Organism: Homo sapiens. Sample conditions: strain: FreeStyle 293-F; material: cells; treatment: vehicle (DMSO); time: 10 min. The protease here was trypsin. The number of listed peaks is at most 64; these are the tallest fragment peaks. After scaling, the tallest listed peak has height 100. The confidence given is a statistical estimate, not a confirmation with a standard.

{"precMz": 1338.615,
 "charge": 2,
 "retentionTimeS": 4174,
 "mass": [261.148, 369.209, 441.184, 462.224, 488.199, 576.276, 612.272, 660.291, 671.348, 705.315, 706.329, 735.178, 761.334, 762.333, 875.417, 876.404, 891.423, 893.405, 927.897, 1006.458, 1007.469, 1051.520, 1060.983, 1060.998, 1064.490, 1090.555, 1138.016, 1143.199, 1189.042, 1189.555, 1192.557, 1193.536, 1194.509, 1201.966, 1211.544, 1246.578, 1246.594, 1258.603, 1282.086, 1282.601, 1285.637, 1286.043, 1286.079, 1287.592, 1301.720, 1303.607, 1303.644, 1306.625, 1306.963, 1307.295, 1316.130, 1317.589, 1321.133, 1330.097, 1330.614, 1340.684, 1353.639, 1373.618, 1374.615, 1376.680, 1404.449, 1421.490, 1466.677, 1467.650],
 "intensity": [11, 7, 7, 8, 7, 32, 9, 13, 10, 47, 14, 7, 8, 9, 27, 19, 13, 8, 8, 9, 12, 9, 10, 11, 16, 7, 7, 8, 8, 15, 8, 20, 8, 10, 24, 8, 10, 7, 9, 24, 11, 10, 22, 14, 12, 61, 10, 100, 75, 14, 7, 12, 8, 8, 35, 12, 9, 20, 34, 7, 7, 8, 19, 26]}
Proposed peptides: {"SVSLTC[Carbamidomethyl]MINGFYPSDISVEWEKN": "good, 90%"}
Modifications: carbamidomethylation on C6
Formula: C118H178N28O39S2
Measured neutral mass: 2675.215 Da
Cleavage: one end was not made by the enzyme
Explained peaks:
576.276,y4
705.315,y5
891.423,y7
1303.607,y11
1466.677,y12
1006.458,b9
1373.618,b12
1189.555,y10-NH3
1286.079,y22-H2O²⁺
369.209,b4-H2O
761.334,b7-H2O
1192.557,b11-H2O
1193.536,b11-NH3
1330.097,precursor-NH3²⁺